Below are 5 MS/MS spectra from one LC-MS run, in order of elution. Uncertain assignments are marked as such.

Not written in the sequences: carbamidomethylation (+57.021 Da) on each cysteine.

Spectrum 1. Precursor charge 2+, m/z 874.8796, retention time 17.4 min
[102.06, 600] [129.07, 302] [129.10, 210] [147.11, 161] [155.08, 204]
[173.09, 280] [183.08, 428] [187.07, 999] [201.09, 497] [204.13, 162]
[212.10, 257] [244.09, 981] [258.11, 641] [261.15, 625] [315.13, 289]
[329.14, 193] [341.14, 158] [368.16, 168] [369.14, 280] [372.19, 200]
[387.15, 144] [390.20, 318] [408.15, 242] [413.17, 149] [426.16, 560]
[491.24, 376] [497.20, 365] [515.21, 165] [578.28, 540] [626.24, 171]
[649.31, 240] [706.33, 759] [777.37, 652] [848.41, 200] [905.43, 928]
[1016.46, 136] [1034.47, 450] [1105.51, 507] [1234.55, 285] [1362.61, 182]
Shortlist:
- EGEAEAQEGGSGQSRGLS (favoured, 80%)
- EGEAEQAEGGSGQSRGLS (outside chance, 5%)
- something unlisted (outside chance, 15%)
Two adjacent residues could be the other way round.
Precursor neutral mass: 1747.745 Da
Fragment assignments, assuming the first: 102.06 a1; 187.07 b2; 369.14 b4-18; 387.15 b4; 848.41 y9; 905.43 y10; 1016.46 y11-18; 1034.47 y11; 1362.61 y14

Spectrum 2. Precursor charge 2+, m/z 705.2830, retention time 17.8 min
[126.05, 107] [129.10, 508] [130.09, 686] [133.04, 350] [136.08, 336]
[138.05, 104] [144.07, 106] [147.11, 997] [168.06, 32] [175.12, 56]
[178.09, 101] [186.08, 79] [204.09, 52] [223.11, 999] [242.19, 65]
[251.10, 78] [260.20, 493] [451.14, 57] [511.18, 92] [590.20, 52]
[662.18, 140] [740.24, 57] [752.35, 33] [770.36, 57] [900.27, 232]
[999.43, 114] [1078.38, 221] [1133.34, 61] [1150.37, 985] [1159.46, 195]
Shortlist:
- SYCNDQSTGDIK with a sodium ion in place of a proton (+21.982 Da); the site is not settled (uncertain, 40%)
- something unlisted (uncertain, 60%)
Precursor neutral mass: 1408.551 Da
Fragment assignments: 129.10 y1-18; 130.09 y1-17; 133.04 Imm-C(cam); 136.08 Imm-Y; 147.11 y1; 223.11 a2; 242.19 y2-18; 251.10 b2; 260.20 y2; 752.35 y7-18; 770.36 y7; 999.43 y9; 1133.34 b10-17; 1150.37 b10; 1159.46 y10

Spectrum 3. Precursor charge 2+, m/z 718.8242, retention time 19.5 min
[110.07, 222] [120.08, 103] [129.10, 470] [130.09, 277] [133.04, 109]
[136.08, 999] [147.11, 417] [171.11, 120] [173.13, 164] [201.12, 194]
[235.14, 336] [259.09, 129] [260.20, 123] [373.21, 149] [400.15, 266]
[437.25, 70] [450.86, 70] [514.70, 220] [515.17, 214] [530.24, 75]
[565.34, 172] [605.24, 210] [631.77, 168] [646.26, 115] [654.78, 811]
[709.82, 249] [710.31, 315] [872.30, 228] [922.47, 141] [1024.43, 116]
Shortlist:
- YVDDNQDRYVK + a sodium ion in place of a proton (+21.982 Da) (site open) (probable, 90%)
Precursor neutral mass: 1435.634 Da
Fragment assignments: 129.10 y1-18; 130.09 y1-17; 136.08 Imm-Y; 147.11 y1; 235.14 a2; 400.15 b3; 514.70 b8(2+); 515.17 b4; 565.34 y4; 709.82 parent-18(2+); 710.31 parent-17(2+); 872.30 b7; 922.47 y7

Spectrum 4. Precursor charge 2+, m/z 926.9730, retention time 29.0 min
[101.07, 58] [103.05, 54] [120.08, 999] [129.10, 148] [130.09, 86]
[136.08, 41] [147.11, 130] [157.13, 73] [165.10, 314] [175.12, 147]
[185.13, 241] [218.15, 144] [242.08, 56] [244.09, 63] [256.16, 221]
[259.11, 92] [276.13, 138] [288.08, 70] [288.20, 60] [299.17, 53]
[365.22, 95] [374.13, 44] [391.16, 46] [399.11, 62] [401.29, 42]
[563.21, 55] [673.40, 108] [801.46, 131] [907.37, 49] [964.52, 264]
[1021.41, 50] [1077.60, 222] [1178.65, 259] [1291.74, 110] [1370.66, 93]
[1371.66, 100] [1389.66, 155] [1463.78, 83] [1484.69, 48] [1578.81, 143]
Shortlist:
- LAALNPESNTAGLDVFAK and a sodium ion in place of a proton (+21.982 Da), position not fixed by the fragments (uncertain, 40%)
- something unlisted (uncertain, 60%)
Precursor neutral mass: 1851.931 Da
Fragment assignments: 120.08 Imm-F; 129.10 y1-18; 130.09 y1-17; 147.11 y1; 157.13 a2; 185.13 b2; 218.15 y2; 256.16 b3; 299.17 int. ALN; 365.22 y3; 1370.66 y13; 1371.66 b14-18; 1389.66 b14; 1484.69 y14

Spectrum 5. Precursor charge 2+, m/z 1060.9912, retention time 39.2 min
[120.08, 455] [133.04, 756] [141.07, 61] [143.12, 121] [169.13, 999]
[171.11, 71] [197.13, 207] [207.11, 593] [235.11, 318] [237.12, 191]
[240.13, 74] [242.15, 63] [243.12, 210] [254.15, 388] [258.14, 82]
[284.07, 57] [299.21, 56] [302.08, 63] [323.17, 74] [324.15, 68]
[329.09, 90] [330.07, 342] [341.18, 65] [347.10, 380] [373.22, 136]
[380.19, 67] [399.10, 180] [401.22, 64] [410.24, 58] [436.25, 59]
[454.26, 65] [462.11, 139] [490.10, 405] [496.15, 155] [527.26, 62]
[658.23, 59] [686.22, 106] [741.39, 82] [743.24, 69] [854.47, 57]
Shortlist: no peptide assigned
Precursor neutral mass: 2119.968 Da

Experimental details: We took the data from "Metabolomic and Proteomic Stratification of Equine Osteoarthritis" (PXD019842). Species sampled: Equus caballus. Synovial fluid from horses with varying osteoarthritis severity was analysed by label-free proteomics, both native and after ProteoMiner depletion. The study aims to find protein markers that stratify osteoarthritis severity. Recorded for this sample: material: synovial fluid; extract: ProteoMiner depleted. The digesting enzyme was trypsin. Spectra from Q Exactive.